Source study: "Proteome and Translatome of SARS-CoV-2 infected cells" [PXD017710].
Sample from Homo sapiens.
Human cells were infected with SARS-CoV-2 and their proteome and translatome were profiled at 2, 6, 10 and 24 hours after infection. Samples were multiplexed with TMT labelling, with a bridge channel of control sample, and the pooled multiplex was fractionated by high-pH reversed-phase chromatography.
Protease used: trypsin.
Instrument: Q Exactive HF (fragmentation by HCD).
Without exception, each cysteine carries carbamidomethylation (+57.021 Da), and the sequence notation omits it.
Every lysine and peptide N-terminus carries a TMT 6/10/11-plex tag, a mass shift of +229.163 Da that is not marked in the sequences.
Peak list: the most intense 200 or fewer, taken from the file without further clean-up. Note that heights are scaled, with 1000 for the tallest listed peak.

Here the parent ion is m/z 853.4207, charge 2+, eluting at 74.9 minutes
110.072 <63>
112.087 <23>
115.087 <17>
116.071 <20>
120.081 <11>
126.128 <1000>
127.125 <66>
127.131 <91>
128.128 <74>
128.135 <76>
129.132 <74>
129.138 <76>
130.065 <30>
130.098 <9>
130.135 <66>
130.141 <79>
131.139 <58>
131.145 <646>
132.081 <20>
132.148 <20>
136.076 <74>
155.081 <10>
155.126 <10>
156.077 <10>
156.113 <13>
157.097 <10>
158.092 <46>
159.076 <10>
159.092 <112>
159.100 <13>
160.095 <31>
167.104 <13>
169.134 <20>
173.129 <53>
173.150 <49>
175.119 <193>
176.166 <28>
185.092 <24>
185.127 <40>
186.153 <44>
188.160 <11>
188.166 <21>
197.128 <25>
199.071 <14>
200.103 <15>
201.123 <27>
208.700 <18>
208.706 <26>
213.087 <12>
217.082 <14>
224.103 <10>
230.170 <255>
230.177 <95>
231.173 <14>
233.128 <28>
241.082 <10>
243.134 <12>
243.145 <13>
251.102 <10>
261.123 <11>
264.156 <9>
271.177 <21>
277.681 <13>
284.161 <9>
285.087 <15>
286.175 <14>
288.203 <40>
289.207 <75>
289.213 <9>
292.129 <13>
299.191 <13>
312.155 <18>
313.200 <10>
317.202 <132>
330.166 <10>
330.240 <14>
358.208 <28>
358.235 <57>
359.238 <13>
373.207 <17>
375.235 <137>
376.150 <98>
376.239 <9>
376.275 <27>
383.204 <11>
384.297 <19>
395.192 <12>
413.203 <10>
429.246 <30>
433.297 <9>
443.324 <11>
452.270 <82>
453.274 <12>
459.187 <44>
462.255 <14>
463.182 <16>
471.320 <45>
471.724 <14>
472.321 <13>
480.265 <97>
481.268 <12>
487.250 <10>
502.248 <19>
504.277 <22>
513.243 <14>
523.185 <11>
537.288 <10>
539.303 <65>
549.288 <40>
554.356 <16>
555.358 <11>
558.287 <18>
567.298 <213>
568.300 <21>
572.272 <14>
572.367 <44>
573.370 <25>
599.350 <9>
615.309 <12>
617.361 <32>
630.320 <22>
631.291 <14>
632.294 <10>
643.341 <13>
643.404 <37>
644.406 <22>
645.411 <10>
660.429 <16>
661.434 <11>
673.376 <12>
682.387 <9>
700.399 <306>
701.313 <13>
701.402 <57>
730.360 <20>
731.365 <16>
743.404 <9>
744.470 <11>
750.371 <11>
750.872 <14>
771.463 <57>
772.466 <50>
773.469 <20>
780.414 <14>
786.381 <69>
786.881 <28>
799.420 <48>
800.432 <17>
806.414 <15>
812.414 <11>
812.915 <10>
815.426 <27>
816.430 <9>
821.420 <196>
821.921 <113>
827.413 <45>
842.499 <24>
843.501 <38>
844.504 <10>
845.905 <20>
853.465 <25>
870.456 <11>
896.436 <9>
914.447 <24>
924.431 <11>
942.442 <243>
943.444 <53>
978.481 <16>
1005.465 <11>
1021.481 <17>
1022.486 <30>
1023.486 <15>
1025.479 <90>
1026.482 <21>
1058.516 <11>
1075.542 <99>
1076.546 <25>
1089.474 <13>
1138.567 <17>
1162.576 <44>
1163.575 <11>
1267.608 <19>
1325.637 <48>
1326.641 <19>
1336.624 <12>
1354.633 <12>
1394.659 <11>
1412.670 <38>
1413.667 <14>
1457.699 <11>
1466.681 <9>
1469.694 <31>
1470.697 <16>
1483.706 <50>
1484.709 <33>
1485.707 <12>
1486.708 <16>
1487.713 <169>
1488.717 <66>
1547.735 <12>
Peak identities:
- y1, 175.119
- y2, 288.203
- y3, 375.235
- y4, 504.277
- y5, 617.361
- b1, 317.202
- b2, 480.265
- b3, 567.298
- b5, 827.413
- b6, 942.442
- b7, 1089.474
- y1-NH3, 158.092
- y2-NH3, 271.177
- y3-NH3, 358.208
- y4-NH3, 487.250
- y5-H2O, 599.350
- y6-CH4SO, 700.399
- y7-CH4SO, 815.426
- y9-CH4SO, 1075.542
- y10-CH4SO, 1162.576
- y11-CH4SO, 1325.637
- b2-H2O, 462.255
- b3-H2O, 549.288
- b6-H2O, 924.431
- b7-CH4SO, 1025.479
- b8-CH4SO, 1138.567
- b9-CH4SO, 1267.608
- b10-CH4SO, 1354.633
- a1, 289.207
- a2, 452.270
- a3, 539.303
- a5, 799.420
- a6, 914.447
- precursor-CH4SO(2+), 821.420
- int(LES-H2O), 312.155
- int(LES), 330.166
- int(PYD), 376.150
- int(SPYD), 463.182
- int(PYDM(ox)), 523.185
- imm. R-NH3, 112.087
- imm. Y, 136.076
- cleaved tag, 230.170
- tag reporter, 126.128
- tag reporter, 127.125
- tag reporter, 127.131
- tag reporter, 128.128
- tag reporter, 128.135
- tag reporter, 129.132
- tag reporter, 129.138
- tag reporter, 130.135
- tag reporter, 130.141
- tag reporter, 131.139
- tag reporter, 131.145
- tag reporter M+1, 132.148
- cleaved tag M+1, 231.173
- y3 M+1, 376.239
- a2 M+1, 453.274
- b2 M+1, 481.268
- b3 M+1, 568.300
- y6-CH4SO M+1, 701.402
- y7-CH4SO M+1, 816.430
- precursor-CH4SO(2+) M+1, 821.921
- b6 M+1, 943.444
- b7-CH4SO M+1, 1026.482
- y9-CH4SO M+1, 1076.546
- y10-CH4SO M+1, 1163.575
- y11-CH4SO M+1, 1326.641
Peptide: SYSPYDM(ox)LESIR
Probability: 0.99
Molecular formula: C72[13C]4H117N16[15N]O25S | Precursor mass error: +2.1 ppm | Intensity explained: 66% | Bonds covered: 10 of 11 | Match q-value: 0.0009 | Observed mass: 1704.827 Da